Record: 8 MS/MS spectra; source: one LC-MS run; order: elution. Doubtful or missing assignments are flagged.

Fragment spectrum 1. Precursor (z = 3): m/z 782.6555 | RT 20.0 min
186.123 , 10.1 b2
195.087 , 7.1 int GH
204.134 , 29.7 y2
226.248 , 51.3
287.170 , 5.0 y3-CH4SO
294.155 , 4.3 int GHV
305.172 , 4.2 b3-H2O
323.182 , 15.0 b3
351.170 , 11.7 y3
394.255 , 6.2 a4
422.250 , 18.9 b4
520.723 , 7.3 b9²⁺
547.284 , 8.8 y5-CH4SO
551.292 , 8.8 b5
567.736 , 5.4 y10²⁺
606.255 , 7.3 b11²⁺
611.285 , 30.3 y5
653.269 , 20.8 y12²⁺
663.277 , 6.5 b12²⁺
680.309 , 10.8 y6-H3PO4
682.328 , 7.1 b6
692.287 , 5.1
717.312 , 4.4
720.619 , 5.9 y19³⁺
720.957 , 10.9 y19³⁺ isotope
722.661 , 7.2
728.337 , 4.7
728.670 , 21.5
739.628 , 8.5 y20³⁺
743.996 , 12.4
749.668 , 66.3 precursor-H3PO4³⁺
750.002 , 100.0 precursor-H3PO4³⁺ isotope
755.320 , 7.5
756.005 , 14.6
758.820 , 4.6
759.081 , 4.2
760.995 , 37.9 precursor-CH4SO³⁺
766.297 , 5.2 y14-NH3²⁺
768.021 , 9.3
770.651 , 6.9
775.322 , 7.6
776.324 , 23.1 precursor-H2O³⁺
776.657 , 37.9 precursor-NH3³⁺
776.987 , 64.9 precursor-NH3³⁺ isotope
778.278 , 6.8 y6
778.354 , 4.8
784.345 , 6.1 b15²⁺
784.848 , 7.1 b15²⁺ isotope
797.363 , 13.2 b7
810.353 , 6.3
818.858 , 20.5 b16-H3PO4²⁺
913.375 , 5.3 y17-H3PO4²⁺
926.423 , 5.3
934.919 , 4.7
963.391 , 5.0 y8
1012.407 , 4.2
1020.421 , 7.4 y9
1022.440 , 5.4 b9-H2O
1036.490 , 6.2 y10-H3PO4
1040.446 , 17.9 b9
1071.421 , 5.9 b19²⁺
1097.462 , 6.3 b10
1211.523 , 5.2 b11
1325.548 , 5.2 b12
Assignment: KGHVEMDQDGNNGGKS[+79.9663]PYM[+15.9949]GK as its M+1 isotope - 0.90
Elemental formula: C92H146N29O37PS2 | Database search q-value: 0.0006 | Precursor neutral mass: 2344.945 Da (M+1 peak) | Order not fixed by the main ion series: Q8-D9, G14-K15, P17-Y18, G20-K21

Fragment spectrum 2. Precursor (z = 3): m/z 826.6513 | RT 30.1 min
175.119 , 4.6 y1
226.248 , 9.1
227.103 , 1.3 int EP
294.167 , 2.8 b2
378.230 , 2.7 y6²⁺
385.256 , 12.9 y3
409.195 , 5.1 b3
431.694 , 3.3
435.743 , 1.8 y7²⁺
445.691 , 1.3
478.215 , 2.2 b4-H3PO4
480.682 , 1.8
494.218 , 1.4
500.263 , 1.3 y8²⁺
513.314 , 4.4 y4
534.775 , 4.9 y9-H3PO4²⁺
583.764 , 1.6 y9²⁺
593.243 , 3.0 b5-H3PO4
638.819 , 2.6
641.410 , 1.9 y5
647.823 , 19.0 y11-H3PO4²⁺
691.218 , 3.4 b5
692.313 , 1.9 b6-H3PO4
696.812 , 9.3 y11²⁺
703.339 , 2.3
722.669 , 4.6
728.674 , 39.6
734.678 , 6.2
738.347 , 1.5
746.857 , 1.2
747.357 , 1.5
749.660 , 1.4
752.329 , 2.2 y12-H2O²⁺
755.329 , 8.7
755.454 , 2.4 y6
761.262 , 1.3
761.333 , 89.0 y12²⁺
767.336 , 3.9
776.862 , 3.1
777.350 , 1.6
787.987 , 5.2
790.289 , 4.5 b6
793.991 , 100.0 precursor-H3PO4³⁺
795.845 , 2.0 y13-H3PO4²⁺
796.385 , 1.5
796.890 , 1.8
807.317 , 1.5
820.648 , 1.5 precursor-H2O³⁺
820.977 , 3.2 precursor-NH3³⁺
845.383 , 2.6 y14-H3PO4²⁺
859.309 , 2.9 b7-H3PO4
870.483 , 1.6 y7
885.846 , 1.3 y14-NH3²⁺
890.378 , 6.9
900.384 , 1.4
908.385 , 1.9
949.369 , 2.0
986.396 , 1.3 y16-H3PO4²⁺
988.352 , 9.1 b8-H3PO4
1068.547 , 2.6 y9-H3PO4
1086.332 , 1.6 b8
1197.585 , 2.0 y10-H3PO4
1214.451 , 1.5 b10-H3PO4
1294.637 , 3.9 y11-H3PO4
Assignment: RHDS[+79.9663]DVS[+79.9663]EPES[+79.9663]EDNKQPLR - 0.98
Elemental formula: C90H147N30O46P3 | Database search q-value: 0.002 | Precursor neutral mass: 2476.932 Da | Order not fixed by the main ion series: R1-H2, S4-D5, P9-E10, P17-L18

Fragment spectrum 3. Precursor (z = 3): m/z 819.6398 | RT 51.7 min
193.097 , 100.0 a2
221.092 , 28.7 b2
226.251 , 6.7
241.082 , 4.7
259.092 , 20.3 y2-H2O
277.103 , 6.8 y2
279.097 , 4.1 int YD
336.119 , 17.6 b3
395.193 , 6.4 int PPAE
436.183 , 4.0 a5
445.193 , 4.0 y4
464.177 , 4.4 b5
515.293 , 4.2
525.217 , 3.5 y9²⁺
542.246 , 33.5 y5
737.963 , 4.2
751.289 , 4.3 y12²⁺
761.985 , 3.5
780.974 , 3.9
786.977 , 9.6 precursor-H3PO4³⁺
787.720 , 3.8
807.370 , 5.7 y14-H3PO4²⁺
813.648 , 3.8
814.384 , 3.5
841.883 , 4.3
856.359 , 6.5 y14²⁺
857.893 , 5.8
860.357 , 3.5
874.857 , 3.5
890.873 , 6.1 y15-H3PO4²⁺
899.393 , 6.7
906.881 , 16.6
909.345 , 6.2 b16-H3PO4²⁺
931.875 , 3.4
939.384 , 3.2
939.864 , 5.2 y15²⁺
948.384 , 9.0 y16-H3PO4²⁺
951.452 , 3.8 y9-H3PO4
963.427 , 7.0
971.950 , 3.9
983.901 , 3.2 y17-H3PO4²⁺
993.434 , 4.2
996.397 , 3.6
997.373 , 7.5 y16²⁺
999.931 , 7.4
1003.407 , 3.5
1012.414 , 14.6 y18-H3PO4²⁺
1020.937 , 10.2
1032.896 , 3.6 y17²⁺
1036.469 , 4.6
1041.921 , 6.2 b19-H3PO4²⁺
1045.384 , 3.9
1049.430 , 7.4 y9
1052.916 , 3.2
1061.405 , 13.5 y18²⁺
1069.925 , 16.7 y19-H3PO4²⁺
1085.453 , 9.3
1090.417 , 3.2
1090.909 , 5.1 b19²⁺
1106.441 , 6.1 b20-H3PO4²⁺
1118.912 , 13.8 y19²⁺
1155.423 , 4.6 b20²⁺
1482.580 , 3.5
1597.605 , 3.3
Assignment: GYDGADS[+79.9663]PIRES[+79.9663]PSRS[+79.9663]PPAEE - 0.50; GYDGADS[+79.9663]PIRES[+79.9663]PS[+79.9663]RSPPAEE - 0.25; GYDGADS[+79.9663]PLRES[+79.9663]PS[+79.9663]RSPPAEE - 0.25
Precursor neutral mass: 2455.898 Da

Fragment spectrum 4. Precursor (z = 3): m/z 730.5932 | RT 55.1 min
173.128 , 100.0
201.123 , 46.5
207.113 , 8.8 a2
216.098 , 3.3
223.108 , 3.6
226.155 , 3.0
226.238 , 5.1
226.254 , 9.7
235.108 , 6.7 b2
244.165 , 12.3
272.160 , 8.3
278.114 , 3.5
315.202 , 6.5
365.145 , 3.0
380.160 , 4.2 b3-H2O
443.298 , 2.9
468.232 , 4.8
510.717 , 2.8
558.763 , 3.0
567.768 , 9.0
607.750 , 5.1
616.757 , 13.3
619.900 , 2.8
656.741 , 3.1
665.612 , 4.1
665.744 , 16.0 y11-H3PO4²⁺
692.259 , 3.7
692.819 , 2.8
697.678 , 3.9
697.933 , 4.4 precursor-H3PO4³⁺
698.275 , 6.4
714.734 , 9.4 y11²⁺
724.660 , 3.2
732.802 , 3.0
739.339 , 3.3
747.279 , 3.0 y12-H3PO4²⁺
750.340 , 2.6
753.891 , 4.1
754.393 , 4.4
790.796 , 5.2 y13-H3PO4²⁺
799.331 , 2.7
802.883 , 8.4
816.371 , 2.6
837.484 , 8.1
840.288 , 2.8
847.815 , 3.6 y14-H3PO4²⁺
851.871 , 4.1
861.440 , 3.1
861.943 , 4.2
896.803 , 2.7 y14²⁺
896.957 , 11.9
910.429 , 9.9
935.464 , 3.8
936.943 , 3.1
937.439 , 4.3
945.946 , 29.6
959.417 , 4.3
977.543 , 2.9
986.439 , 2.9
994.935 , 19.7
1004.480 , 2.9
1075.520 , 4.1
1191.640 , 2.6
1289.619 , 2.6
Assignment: FSYNSYPDSAES[+79.9663]S[+79.9663]PRS[+79.9663]R - 0.40; FSYNSYPDS[+79.9663]AESS[+79.9663]PRS[+79.9663]R - 0.25; FSYNSYPDS[+79.9663]AES[+79.9663]S[+79.9663]PRSR - 0.15; FSYNSYPDS[+79.9663]AES[+79.9663]SPRS[+79.9663]R - 0.05; another sequence or form - 0.15
Precursor neutral mass: 2188.758 Da

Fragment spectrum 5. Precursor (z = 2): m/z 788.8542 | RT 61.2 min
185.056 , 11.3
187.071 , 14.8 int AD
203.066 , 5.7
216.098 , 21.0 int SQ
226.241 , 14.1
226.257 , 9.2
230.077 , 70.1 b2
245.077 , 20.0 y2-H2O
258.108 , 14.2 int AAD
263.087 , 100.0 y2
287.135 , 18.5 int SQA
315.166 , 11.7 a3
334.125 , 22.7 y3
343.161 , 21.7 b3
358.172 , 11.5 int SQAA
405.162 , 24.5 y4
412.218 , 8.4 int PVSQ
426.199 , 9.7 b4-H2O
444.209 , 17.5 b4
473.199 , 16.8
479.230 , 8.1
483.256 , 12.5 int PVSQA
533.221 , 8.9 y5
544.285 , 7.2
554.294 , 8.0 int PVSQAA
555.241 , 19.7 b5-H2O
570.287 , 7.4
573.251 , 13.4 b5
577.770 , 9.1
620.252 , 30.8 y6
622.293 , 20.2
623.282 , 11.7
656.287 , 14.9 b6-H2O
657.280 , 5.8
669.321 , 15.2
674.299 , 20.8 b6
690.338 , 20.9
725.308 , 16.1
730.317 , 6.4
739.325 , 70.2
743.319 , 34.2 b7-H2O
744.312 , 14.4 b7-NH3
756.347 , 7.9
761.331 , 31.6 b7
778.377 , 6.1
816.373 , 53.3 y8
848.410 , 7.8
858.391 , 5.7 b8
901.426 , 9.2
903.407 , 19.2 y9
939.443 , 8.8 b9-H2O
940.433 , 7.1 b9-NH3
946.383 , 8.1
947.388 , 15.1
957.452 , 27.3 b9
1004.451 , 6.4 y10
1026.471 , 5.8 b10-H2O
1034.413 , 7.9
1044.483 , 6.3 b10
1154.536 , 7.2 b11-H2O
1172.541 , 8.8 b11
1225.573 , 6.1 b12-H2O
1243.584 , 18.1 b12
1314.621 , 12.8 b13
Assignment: N[+0.9840]NITETSPVSQAADE - 0.75; NN[+0.9840]ITETSPVSQAADE - 0.20
Precursor neutral mass: 1575.694 Da

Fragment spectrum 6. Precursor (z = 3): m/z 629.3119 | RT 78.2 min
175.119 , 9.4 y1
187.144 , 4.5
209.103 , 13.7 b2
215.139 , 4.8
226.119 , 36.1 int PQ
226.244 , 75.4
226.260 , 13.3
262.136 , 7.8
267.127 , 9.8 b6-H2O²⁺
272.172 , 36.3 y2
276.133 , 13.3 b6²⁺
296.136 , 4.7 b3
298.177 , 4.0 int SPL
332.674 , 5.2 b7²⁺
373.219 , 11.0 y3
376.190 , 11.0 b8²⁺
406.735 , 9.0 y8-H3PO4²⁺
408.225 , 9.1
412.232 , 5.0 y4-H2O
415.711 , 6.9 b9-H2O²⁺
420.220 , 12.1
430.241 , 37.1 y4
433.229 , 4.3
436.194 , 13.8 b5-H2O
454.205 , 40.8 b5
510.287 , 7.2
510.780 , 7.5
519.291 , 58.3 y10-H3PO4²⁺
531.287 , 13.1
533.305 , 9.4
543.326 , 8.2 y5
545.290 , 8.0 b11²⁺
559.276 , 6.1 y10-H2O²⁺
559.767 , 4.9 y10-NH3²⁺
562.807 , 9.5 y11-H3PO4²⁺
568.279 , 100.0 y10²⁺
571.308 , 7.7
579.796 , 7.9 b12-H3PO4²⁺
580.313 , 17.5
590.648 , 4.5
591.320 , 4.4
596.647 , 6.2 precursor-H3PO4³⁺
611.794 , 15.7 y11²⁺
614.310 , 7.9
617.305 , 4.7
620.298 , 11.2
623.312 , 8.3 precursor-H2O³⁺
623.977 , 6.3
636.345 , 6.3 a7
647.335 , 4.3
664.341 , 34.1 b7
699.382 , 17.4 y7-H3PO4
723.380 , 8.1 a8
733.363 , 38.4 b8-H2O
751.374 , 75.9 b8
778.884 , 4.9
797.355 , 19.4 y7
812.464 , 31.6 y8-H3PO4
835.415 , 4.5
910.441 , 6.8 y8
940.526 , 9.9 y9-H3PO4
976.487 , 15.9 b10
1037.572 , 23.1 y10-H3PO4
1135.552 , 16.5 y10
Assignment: HASASPLSPQLS[+79.9663]SLGTPR - 0.80; HASASPLSPQLSS[+79.9663]LGTPR - 0.15
Precursor neutral mass: 1884.914 Da

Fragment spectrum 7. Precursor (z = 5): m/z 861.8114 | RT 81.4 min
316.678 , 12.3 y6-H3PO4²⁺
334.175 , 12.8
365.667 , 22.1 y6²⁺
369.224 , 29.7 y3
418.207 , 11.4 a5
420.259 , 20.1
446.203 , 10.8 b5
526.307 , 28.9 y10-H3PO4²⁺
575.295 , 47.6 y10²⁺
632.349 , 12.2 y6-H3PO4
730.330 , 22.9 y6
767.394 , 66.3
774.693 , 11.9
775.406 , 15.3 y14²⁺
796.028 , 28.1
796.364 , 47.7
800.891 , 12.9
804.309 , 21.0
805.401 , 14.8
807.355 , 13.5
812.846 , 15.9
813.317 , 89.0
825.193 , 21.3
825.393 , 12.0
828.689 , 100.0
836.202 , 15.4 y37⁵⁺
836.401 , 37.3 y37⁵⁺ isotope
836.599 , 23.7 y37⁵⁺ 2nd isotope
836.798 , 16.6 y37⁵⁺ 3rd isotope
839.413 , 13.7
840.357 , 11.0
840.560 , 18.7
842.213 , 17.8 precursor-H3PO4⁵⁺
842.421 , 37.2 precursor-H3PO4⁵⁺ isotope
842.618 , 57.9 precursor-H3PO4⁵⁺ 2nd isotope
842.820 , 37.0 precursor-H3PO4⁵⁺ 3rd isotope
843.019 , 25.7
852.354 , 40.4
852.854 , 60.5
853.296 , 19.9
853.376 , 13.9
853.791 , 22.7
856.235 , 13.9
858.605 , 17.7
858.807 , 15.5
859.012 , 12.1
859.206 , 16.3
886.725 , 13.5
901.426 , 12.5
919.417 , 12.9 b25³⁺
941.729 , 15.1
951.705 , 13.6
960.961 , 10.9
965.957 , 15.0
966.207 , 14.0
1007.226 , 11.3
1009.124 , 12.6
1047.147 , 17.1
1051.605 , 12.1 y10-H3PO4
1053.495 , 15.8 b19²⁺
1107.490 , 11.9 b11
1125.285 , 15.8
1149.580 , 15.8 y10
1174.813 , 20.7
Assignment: AGGPYGGQQQYWQQQNASRPSDN[+0.9840]HVVTSLPPPKPPS[+79.9663]PPR - 0.15; AGGPYGGQQQYWQQQN[+0.9840]ASRPSDNHVVTSLPPPKPPS[+79.9663]PPR - 0.15; AGGPYGGQQQYWQQQNASRPSDNHVVTSLPPPKPPS[+79.9663]PPR as its M+1 isotope - 0.10; another sequence or form - 0.60
Precursor neutral mass: 4304.021 Da

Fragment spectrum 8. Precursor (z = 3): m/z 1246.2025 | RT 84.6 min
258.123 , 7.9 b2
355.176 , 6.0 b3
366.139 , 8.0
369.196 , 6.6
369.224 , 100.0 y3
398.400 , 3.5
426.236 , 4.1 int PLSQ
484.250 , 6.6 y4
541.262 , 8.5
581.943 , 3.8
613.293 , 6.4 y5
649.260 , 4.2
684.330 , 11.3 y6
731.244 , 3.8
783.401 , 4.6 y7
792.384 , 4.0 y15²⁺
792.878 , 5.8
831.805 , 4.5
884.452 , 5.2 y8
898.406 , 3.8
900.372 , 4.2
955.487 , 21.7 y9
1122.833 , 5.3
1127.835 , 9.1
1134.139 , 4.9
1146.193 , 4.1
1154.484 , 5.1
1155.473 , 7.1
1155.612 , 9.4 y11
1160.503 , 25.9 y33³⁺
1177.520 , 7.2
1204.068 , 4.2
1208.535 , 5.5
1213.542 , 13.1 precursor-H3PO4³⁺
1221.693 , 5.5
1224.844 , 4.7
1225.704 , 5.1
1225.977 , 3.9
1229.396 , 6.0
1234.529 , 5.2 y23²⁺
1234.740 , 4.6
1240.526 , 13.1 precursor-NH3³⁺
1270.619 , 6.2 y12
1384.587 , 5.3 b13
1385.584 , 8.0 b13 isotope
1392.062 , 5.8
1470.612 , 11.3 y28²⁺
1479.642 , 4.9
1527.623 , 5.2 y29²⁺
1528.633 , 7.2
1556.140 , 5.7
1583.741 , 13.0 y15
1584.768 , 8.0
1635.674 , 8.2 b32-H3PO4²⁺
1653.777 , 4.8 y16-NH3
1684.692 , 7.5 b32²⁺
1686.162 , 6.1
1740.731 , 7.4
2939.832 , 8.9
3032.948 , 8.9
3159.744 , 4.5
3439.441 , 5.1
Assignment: WAPLSQNGN[+0.9840]GNEDGKS[+79.9663]ESNSPSEDTVATVAEDPPR - 0.60; WAPLSQN[+0.9840]GNGNEDGKS[+79.9663]ESNSPSEDTVATVAEDPPR - 0.15; WAPLSQNGNGN[+0.9840]EDGKS[+79.9663]ESNSPSEDTVATVAEDPPR - 0.10; another sequence or form - 0.15
Precursor neutral mass: 3735.586 Da

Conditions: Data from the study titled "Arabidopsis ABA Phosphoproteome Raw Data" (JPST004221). Sample source (organism): Arabidopsis thaliana. Sample details: strain: Col-0; genotype: wild type; material: root; treatment: abscisic acid (ABA); dose: 50 µM; time: 0 min; extract: phosphopeptide enrichment (HAMMOC). Proteolytic enzyme: trypsin. The peptide ions were fragmented by HCD; the mass spectrometer was Q Exactive.